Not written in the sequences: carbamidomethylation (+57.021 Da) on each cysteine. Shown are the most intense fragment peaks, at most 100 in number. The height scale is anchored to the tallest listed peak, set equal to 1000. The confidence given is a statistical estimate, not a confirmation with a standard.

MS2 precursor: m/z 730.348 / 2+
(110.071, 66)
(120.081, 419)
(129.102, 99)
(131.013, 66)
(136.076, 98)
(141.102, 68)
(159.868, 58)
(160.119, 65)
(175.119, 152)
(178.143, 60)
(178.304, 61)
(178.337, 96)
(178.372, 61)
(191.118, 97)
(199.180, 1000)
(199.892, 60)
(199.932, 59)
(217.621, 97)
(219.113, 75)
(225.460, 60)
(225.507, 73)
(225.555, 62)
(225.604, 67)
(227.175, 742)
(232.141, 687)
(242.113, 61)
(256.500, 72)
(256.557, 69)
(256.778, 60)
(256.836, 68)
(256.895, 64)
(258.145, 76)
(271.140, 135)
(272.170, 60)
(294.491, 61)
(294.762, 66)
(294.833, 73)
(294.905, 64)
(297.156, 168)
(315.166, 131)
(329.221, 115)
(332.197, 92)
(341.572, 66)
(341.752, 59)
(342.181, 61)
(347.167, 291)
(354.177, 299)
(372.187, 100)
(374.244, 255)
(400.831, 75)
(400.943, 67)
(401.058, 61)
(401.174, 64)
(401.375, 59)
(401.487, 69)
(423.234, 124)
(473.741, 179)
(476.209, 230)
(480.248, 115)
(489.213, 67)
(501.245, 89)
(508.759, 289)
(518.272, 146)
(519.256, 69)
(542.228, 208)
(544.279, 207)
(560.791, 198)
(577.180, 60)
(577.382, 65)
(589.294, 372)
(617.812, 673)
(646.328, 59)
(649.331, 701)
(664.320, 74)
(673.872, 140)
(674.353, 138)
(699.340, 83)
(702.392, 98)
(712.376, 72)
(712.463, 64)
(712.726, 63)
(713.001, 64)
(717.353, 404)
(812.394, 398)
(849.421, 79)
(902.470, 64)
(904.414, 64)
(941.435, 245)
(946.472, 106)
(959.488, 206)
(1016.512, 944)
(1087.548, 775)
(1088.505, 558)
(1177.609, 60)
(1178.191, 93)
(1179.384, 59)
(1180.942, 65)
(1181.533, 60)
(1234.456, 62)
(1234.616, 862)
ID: EK[GG]FEYPEFTR (99%)
Theoretical neutral mass: 1458.6779 Da
Explained intensity: 19%
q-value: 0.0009
Species: Phaffia rhodozyma
Precursor neutral mass: 1458.681 Da
Order not fixed by the main ion series: E1-K2, P6-E7, F8-T9
Annotated peaks:
175.119  y1
423.234  y3
649.331  y5
812.394  y6
941.435  y7
1088.505  y8
372.187  b2
519.256  b3
354.177  b2-H2O
501.245  b3-H2O
120.081  imm(F)
136.076  imm(Y)

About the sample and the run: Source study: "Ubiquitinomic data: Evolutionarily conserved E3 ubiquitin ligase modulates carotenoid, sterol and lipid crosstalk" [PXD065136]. organism=Phaffia rhodozyma. The sample: strain: CBS 6938; material: cells; time: 12 h culture; extract: K-ε-GG ubiquitin remnant peptide enrichment. Digestion protease: trypsin. Instrument: Q Exactive HF-X, HCD.